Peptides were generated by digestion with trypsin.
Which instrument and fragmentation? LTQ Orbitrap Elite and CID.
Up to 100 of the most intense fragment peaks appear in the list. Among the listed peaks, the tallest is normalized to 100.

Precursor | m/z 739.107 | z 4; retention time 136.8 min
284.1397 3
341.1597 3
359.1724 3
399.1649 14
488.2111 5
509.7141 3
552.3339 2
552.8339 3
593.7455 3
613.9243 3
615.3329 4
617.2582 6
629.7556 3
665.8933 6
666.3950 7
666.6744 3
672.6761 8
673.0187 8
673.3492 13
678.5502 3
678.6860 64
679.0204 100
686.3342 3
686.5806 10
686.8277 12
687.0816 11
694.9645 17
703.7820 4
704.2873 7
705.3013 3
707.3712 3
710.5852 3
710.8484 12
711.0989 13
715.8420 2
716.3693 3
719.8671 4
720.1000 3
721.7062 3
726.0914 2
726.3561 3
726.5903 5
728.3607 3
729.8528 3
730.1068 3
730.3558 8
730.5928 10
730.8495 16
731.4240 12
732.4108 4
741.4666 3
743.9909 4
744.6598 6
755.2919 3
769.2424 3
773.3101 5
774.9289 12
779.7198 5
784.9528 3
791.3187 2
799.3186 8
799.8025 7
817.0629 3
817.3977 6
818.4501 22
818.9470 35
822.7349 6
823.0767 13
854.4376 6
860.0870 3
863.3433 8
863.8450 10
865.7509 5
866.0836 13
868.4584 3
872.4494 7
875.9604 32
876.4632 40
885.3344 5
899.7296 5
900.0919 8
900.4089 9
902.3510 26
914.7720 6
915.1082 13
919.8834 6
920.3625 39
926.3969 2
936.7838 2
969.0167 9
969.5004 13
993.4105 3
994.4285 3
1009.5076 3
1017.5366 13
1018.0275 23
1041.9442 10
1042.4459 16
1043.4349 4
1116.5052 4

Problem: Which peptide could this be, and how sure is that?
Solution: NPFEESSEPWDSSMNLFSKPIEVRK, probability 0.98

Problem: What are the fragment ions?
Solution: 741.4666 y6 | 552.3339 y9++ | 665.8933 y11++ | 731.4240 y12++ | 774.9289 y13++ | 818.4501 y14++ | 875.9604 y15++ | 969.0167 y16++ | 1017.5366 y17++ | 678.6860 y17+++ | 721.7062 y18+++ | 779.7198 y20+++ | 822.7349 y21+++ | 865.7509 y22+++ | 914.7720 y23+++ | 686.3342 y23++++ | 359.1724 b3 | 488.2111 b4 | 617.2582 b5 | 704.2873 b6 | 791.3187 b7 | 920.3625 b8 | 341.1597 b3-H2O | 773.3101 b7-H2O | 902.3510 b8-H2O | 399.1649 int PWD | 552.8339 y9++ 13C | 666.3950 y11++ 13C | 679.0204 y17+++ 13C | 818.9470 y14++ 13C | 823.0767 y21+++ 13C | 866.0836 y22+++ 13C | 876.4632 y15++ 13C | 915.1082 y23+++ 13C